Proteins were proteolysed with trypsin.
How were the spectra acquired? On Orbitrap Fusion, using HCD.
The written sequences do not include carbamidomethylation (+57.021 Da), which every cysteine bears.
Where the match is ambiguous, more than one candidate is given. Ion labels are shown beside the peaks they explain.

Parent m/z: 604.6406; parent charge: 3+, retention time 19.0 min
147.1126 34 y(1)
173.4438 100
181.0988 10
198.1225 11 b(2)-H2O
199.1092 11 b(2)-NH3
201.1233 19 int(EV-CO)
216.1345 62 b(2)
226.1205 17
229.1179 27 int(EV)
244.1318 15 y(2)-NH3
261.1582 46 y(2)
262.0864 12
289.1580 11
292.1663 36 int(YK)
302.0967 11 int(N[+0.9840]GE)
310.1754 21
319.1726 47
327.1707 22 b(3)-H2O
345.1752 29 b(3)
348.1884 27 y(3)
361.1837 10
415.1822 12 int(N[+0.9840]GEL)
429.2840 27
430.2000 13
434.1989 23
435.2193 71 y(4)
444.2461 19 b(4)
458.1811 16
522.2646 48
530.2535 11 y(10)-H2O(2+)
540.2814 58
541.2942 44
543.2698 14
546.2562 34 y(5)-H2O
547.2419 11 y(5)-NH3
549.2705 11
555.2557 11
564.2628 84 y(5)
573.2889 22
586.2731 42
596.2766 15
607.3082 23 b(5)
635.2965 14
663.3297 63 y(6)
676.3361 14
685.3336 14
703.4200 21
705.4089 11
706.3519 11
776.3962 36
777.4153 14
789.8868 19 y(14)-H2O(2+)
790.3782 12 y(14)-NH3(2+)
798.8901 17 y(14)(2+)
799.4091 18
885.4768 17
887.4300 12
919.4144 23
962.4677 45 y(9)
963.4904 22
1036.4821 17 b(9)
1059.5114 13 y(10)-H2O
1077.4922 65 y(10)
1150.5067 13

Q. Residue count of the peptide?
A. 16 residues in total.

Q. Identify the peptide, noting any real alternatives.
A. SKEVYKN[+0.9840]GELVESSNK
Confidence: firm, 98%

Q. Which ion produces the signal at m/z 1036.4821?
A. For m/z 1036.4821, the assignment is b(9): the first 9 residues (SKEVYKNGE), charge 1+.

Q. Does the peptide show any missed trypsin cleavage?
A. 2; cleavage was missed after K2 and K6.